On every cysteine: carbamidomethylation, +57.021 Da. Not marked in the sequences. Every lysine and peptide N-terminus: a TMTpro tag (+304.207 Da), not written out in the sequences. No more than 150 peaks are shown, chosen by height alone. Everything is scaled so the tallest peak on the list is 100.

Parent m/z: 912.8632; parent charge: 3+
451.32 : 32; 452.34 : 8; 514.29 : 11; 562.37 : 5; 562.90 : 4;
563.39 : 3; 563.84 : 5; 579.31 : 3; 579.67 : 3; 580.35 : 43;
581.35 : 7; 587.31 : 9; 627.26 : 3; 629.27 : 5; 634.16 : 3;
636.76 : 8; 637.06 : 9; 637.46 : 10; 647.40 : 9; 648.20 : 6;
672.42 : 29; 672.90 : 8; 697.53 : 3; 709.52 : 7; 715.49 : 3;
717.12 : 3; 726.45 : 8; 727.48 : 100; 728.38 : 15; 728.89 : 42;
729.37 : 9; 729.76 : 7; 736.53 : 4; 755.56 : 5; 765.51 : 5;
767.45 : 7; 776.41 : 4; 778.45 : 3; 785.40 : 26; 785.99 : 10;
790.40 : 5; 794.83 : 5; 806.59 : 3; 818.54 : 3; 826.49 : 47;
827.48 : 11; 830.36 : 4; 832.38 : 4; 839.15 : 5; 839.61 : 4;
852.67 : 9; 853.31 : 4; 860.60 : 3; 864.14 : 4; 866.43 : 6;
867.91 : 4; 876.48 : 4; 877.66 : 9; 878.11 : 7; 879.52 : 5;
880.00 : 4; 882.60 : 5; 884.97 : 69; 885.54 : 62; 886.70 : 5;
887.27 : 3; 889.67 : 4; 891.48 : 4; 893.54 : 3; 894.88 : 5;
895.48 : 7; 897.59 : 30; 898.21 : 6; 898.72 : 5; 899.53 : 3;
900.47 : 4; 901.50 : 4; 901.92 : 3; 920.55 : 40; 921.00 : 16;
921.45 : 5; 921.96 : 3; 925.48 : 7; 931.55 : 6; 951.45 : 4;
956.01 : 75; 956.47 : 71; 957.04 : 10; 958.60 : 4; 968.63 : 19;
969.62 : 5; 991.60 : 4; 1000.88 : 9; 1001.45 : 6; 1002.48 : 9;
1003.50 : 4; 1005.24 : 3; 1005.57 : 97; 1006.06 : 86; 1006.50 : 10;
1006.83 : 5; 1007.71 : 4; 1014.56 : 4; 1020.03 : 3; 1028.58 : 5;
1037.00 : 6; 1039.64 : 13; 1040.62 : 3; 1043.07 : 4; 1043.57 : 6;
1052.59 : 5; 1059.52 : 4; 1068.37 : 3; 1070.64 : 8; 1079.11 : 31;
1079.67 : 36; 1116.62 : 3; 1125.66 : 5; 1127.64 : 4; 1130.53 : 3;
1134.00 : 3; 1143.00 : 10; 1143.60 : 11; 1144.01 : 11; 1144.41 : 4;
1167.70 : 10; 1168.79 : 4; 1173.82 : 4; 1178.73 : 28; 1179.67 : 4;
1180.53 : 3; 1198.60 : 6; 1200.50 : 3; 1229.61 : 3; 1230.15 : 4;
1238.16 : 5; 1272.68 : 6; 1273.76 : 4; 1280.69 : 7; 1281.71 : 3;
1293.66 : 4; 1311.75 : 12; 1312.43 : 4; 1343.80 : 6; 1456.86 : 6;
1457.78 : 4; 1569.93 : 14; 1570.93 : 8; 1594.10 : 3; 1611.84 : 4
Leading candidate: VEEGIVAGGGVALIQAAAVFEK
ID confidence: 99%
Modifications: only the fixed ones
Calculated mass: 2735.5719 Da
Precursor error: -1.5 ppm
Bond coverage: 16 of 21
Specificity: one end was not made by the enzyme
Order not shown by the fragments: V1-V6
Ion assignments: 451.32 (y1), 580.35 (y2), 727.48 (y3), 826.49 (y4), 897.59 (y5), 968.63 (y6), 1039.64 (y7), 1167.70 (y8), 1280.69 (y9), 931.55 (b6), 1002.48 (b7), 1059.52 (b8), 1116.62 (b9), 587.31 (b10++), 1272.68 (b11), 637.06 (b11++), 1343.80 (b12), 672.42 (b12++), 1456.86 (b13), 728.89 (b13++), 1569.93 (b14), 785.40 (b14++), 884.97 (b16++), 920.55 (b17++), 956.01 (b18++), 1005.57 (b19++), 1079.11 (b20++), 1144.01 (b21++), 562.37 (y2-H2O), 879.52 (y5-H2O), 452.34 (y1 isotope), 581.35 (y2 isotope), 728.38 (y3 isotope), 827.48 (y4 isotope), 969.62 (y6 isotope), 1003.50 (b7 isotope), 1040.62 (y7 isotope), 1168.79 (y8 isotope), 1273.76 (b11 isotope), 1281.71 (y9 isotope), 1457.78 (b13 isotope), 1570.93 (b14 isotope)

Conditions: Material from Streptomyces formicae was analysed. Digested with trypsin. Measured on Orbitrap Eclipse (CID). Fragment tolerance: 0.5 m/z.